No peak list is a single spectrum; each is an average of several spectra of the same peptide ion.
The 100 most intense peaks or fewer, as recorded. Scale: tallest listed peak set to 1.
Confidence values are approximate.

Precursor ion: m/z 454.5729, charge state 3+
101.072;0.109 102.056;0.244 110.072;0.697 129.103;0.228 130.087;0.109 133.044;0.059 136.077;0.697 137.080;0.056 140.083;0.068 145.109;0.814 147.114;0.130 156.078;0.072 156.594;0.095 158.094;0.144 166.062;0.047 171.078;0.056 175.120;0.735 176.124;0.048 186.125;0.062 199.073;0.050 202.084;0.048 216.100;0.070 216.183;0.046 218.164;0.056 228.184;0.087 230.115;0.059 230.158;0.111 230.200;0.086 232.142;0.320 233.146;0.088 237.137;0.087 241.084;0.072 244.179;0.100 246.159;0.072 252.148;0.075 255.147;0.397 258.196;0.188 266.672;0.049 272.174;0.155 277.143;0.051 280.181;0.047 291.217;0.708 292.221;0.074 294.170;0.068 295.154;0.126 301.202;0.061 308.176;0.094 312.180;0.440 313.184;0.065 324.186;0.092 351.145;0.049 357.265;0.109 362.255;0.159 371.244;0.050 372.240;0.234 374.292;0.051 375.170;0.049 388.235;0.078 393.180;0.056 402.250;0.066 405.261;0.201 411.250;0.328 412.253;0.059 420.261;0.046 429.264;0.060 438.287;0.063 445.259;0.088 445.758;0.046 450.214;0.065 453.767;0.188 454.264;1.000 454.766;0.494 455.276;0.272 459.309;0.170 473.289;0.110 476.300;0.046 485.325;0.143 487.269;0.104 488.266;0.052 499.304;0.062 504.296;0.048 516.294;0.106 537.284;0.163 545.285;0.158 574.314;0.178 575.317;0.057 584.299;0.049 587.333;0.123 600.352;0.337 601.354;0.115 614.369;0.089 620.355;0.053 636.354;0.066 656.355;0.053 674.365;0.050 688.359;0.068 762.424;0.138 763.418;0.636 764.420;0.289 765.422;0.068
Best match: (itraq4)-INTNSNYVHR (prob. 99%)
Modifications: an iTRAQ 4-plex tag on the N-terminus
Formula: C55[13C]3H92N19[15N]O18
Share of listed intensity explained: 35%
Residues whose order the peaks leave open: none
Fragment annotation:
* 110.072 = imm H
* 136.077 = imm Y
* 137.080 = imm Y iso1
* 145.109 = whole tag
* 156.594 = y2++
* 158.094 = y1-NH3
* 175.120 = y1
* 176.124 = y1 iso1
* 230.200 = a1
* 258.196 = b1
* 294.170 = y2-H2O
* 295.154 = y2-NH3
* 312.180 = y2
* 313.184 = y2 iso1
* 372.240 = b2
* 411.250 = y3
* 412.253 = y3 iso1
* 473.289 = b3
* 574.314 = y4
* 575.317 = y4 iso1
* 587.333 = b4
* 656.355 = b5-H2O
* 674.365 = b5
* 688.359 = y5

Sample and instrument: Source organism: Plasmodium falciparum. Fragmentation was done with HCD.